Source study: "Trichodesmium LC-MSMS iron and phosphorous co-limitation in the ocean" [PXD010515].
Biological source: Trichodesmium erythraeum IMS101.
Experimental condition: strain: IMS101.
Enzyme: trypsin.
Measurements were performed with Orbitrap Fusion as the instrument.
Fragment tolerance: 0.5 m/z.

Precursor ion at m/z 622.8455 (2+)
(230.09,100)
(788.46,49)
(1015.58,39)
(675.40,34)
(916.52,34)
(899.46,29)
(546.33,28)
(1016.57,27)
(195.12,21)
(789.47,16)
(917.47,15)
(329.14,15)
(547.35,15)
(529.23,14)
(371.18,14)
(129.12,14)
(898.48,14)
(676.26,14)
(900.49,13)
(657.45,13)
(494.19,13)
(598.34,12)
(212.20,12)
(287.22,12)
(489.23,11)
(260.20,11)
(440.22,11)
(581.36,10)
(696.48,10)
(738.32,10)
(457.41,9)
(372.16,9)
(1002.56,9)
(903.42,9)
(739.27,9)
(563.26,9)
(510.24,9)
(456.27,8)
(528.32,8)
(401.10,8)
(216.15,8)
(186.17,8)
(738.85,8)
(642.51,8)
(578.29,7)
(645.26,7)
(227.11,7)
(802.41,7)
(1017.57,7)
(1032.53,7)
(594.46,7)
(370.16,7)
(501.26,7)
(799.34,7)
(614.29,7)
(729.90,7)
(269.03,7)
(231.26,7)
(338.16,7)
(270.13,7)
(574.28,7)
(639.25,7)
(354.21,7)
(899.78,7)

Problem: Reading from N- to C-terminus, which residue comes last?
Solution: Lysine [K].

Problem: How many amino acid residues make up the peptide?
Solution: It contains 11 residues.

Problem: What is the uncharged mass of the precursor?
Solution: It is 1243.676 Da, since (m/z − 1.00728) × 2 gives that value.

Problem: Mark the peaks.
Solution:
ion	m/z
y2	260.20
y4	489.23
y5	546.33
y6	675.40
y6^2	338.16
y7	788.46
y8	916.52
y9	1015.58
b2	230.09
b3	329.14
y1-H2O	129.12
y3-H2O	370.16
y3-NH3	371.18
y5-H2O	528.32
y8-H2O	898.48
y8-NH3	899.46
b2-H2O	212.20
b4-NH3	440.22
b7-H2O	738.32
y6 13C	676.26
y7 13C	789.47
y8 13C	917.47
y9 13C	1016.57

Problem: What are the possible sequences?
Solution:
1) TQVQLEGTQIK 0.99

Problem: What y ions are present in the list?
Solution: y2, y4, y5, y6, y7, y8 and y9.

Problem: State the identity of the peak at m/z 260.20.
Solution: m/z 260.20 is y2: the last 2 residues (IK), charge 1+.

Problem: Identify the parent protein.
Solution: Glycosyl transferase, group 1 (Tery_1360, Q116A2), residues 429 to 439.

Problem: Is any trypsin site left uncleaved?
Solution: Count: 0.